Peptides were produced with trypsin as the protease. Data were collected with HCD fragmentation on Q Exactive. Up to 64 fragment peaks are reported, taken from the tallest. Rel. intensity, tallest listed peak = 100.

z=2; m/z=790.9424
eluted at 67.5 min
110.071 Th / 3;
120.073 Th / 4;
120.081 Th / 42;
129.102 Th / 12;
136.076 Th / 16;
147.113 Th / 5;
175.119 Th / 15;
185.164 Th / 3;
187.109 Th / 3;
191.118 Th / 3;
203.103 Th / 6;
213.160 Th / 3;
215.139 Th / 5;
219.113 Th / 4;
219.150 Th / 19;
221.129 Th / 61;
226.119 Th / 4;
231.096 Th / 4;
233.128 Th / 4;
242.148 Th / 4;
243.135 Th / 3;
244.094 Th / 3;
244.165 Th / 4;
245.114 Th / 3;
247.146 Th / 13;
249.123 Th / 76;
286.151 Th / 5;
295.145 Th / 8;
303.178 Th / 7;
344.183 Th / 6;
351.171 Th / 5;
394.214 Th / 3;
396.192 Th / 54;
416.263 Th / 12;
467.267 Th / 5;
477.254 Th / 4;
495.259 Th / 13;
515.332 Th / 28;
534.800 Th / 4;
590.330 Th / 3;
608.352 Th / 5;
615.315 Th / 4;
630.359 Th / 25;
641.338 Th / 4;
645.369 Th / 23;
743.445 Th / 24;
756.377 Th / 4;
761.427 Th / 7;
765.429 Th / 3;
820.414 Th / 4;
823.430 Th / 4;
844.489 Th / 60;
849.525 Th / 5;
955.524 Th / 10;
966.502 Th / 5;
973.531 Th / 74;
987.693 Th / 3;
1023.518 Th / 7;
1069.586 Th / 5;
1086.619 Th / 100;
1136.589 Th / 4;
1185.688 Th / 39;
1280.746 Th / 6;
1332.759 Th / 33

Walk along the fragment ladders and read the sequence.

At charge 2+, a precursor m/z of 790.9424 gives a neutral mass of 1579.870 Da.

y-ion series, C-terminus onward, starting at 19.018 (water plus a proton):
y1 175.119: +156.101 = R
y2 303.178: +128.059 = Q
y3 416.263: +113.085 = L/I
y4 515.332: +99.069 = V
y5 630.359: +115.027 = D
y6 743.445: +113.086 = L/I
y7 844.489: +101.044 = T
y8 973.531: +129.042 = E
y9 1086.619: +113.088 = L/I
y10 1185.688: +99.069 = V
y11 1332.759: +147.071 = F
Last y ion to MH+: 248.12 = a gap consistent with F + T

b ladder, starting at 1.007 for a proton, read from the N-terminus:
b2 249.123: +248.116 = a gap consistent with F + T
b3 396.192: +147.069 = F
b4 495.259: +99.067 = V
b5 608.352: +113.093 = L/I

Sequence with mass gaps: <gap 248.116>FVLETLDVLQR. Any L could be I.

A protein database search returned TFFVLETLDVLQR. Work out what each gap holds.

Gap 248.116 -> TF (248.116)
Whole peptide: calculated 1579.861 Da, measured 1579.870.

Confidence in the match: firm, 99%
Ions assigned:
120.08,imm. F
175.12,y1
185.16,int(VL-CO)
203.10,int(ET-CO)
213.16,int(VL)
215.14,int(TL)
219.15,int(FV-CO)
221.13,a2
231.10,int(ET)
242.15,int(LQ)
243.14,int(LE)
247.15,int(FV)
249.12,b2
286.15,y2-NH3
295.15,int(FF)
303.18,y2
344.18,int(LET)
394.21,int(FFV)
396.19,b3
416.26,y3
467.27,a4
477.25,b4-H2O
495.26,b4
515.33,y4
534.80,y9-H2O 2+
590.33,b5-H2O
608.35,b5
630.36,y5
743.45,y6
844.49,y7
955.52,y8-H2O
973.53,y8
1069.59,y9-NH3
1086.62,y9
1185.69,y10
1332.76,y11